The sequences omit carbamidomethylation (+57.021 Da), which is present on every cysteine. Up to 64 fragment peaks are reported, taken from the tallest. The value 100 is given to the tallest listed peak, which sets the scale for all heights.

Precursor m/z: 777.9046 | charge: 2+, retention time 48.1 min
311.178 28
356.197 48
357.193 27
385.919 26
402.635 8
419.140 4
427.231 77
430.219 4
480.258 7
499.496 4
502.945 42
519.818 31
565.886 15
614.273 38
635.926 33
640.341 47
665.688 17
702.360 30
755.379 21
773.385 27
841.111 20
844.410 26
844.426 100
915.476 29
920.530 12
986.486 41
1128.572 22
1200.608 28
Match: AAAAAAAAAAAAAEAAAGGR
Certainty: 90%
Mods: none | Theoretical neutral mass: 1553.7910 Da | Explained intensity: 55% | Bond coverage: 7 of 19 | Protein match: Tr-type G domain-containing protein (CHLRE_08g376800v5, A0A2K3DHR8) | Position in protein: 1305-1324 | Observed mass: 1553.795 Da
Peak annotations:
mz,ion
844.43,y10
427.23,b6
356.20,b5
640.34,b9
986.49,y12
702.36,y8
915.48,y11
773.39,y9
1128.57,y14
755.38,y9-H2O
480.26,b7-H2O

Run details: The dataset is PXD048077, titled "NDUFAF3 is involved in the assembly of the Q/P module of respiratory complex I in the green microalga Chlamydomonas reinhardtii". Taxonomy: Chlamydomonas reinhardtii. The sample: material: purified mitochondria; extract: immunoprecipitation eluate. The proteins underwent trypsin digestion. Spectra from Q Exactive.